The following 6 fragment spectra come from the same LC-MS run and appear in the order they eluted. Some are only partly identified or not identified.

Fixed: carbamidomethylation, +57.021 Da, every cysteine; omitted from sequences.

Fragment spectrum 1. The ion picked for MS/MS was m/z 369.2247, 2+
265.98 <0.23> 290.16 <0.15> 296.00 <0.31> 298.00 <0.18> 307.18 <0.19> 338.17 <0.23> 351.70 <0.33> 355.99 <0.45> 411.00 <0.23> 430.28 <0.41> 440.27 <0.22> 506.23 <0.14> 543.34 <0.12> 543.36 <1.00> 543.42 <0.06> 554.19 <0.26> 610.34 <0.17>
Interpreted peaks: 430.28 -> y4, 543.36 -> y5, 290.16 -> b3-H2O
Hits:
- GHLAIAR (prob. 0.50)

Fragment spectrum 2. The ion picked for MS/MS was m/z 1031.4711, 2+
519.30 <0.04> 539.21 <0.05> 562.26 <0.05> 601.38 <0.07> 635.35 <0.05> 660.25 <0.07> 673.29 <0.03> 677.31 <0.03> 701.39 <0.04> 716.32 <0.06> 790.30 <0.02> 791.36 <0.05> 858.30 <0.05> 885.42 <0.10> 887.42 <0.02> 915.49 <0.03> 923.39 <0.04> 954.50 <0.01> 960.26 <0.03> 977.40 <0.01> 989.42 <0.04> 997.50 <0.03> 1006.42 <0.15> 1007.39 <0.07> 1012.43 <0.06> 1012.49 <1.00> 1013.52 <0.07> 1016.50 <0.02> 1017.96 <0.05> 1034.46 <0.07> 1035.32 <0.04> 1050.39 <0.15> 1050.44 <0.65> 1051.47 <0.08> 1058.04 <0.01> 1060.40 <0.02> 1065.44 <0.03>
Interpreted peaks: none made
Hits: unknown

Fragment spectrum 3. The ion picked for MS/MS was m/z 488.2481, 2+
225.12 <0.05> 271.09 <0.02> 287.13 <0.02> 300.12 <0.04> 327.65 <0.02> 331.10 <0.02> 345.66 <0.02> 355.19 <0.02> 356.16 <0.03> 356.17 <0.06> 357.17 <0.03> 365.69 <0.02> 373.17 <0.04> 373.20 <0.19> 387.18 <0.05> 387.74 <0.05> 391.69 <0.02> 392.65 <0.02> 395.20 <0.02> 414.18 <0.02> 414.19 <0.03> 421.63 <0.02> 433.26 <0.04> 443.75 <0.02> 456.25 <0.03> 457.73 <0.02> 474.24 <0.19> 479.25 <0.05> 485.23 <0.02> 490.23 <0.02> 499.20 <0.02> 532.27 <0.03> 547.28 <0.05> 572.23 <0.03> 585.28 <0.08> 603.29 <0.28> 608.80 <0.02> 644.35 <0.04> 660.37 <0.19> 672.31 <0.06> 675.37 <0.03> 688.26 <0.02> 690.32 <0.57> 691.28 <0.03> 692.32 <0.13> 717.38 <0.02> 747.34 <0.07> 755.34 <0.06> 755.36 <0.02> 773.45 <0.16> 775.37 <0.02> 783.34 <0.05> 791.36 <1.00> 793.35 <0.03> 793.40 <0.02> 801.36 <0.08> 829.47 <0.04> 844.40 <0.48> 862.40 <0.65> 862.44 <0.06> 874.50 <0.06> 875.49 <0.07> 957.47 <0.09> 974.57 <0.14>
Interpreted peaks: none made
Hits: unknown

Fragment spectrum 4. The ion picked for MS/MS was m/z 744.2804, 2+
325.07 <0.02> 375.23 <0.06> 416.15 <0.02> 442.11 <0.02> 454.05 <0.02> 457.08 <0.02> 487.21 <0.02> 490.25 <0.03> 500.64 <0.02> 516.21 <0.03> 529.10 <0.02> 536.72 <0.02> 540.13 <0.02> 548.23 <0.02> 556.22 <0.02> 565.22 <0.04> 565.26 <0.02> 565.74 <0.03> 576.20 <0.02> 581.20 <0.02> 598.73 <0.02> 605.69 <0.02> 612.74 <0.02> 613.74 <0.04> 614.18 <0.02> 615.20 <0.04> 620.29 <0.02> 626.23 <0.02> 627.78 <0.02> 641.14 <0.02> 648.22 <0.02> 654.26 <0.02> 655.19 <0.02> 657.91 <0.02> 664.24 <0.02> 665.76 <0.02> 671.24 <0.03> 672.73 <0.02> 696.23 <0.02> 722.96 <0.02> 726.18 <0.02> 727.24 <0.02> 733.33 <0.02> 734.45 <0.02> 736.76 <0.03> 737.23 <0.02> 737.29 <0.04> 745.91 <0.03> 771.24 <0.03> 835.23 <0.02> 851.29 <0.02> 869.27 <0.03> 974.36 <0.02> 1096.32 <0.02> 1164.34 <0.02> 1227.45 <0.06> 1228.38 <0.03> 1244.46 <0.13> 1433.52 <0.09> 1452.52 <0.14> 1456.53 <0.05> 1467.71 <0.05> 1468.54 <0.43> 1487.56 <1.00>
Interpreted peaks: none made
Hits: no peptide assigned

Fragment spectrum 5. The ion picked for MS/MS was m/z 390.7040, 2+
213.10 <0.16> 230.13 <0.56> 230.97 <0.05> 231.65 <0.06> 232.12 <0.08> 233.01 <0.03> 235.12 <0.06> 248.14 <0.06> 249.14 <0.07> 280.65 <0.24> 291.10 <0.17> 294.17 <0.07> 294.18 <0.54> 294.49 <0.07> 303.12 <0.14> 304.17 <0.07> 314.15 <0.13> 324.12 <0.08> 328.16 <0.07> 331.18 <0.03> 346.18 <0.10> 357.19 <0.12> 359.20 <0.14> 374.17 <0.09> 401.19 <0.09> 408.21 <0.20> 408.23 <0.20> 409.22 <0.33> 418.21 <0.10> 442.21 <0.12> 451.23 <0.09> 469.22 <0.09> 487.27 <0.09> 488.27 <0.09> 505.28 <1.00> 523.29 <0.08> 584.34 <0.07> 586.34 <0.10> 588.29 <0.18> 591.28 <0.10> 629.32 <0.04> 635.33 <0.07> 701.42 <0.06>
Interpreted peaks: none made
Hits: no reliable match

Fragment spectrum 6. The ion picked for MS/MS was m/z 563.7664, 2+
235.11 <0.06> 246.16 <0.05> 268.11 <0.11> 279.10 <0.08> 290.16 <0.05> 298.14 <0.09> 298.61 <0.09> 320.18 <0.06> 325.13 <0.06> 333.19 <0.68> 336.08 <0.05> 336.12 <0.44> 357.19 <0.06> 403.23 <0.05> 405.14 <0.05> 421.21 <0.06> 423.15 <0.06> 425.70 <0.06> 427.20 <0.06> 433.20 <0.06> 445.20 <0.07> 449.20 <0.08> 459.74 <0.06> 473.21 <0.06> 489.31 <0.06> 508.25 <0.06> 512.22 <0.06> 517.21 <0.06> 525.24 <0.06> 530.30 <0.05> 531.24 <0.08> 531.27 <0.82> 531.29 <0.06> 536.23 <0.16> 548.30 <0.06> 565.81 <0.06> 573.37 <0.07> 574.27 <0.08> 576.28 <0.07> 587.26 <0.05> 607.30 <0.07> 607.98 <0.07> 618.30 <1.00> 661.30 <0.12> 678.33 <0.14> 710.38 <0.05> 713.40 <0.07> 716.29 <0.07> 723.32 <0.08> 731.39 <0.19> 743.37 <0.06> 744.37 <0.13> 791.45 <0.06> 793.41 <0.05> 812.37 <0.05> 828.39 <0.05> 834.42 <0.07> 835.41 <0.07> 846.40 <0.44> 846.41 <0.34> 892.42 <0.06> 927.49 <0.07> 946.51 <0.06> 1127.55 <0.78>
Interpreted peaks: none made
Hits: no reliable match

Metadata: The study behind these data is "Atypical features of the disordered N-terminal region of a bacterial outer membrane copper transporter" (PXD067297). The origin of the sample is Caulobacter vibrioides NA1000. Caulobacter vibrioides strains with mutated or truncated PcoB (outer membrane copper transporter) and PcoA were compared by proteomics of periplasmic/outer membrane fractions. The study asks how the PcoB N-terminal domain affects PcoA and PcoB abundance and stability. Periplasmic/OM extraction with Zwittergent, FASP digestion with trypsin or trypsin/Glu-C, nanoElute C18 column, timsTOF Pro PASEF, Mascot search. Sample details: strain: NA1000; medium: PYE. Proteins were proteolysed with trypsin. Measured on timsTOF Pro.